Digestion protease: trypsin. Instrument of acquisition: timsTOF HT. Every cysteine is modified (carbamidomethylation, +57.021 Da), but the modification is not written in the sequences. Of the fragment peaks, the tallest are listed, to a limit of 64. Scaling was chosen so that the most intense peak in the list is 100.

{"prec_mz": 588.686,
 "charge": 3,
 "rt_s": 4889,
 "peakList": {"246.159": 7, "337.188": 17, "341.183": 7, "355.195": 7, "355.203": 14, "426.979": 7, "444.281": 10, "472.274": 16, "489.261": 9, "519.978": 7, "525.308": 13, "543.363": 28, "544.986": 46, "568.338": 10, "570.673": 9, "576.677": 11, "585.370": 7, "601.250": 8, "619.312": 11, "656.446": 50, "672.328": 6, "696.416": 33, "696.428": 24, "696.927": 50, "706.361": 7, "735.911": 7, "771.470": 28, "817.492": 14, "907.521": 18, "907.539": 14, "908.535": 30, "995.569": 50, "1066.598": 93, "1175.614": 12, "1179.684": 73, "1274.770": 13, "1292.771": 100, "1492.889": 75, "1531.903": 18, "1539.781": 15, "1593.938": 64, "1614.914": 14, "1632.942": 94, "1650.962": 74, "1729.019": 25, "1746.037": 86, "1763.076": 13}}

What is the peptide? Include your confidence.
LGTTVLIASHDLALIAR, 0.99

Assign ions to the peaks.
246.159 -> y2 | 355.195 -> b4-H2O | 444.281 -> a5 | 472.274 -> b5 | 543.363 -> y5 | 585.370 -> b6 | 656.446 -> y6 | 696.428 -> y13 2+ | 771.470 -> y7 | 908.535 -> y8 | 995.569 -> y9 | 1066.598 -> y10 | 1179.684 -> y11 | 1274.770 -> y12-H2O | 1292.771 -> y12 | 1492.889 -> y14 | 1593.938 -> y15 | 1632.942 -> y16-H2O | 1650.962 -> y16

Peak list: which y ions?
y2, y5, y6, y7, y8, y9, y10, y11, y12, y13, y14, y15 and y16.